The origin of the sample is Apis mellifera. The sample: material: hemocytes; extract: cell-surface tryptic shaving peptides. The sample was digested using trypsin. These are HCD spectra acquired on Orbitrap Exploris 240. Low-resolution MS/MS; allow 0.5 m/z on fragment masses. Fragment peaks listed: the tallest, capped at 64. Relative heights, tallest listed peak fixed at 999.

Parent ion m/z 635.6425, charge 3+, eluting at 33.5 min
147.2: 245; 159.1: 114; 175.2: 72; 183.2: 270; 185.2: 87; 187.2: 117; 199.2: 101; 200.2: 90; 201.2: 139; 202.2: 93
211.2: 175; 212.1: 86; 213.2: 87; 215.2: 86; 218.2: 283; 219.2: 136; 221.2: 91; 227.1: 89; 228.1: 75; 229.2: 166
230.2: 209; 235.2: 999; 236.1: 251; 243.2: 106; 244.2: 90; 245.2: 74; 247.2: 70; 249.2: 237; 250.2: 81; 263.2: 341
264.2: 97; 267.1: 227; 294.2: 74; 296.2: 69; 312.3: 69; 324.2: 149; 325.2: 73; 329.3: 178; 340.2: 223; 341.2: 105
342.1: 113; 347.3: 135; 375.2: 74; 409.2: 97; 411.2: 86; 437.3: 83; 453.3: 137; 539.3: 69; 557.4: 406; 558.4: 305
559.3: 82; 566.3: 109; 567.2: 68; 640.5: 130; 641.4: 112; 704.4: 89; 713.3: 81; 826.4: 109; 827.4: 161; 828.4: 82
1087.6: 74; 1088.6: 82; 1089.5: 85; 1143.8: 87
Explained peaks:
m/z 235.2: a2
m/z 557.4: y5
m/z 263.2: b2
m/z 218.2: y2
m/z 147.2: y1
m/z 201.2: y2-NH3
m/z 347.3: y3
m/z 704.4: y6
m/z 1088.6: b9
Putative IDs:
1) VYIGEHEMEIM[+15.9949]PLEAK [98%]
Molecular formula: C84H133N19O27S2; Calculated mass: 1903.9060 Da; Error: -0.2 ppm; Explained intensity: 30%; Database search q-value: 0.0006; Organism: Apis mellifera; Measured neutral mass: 1903.906 Da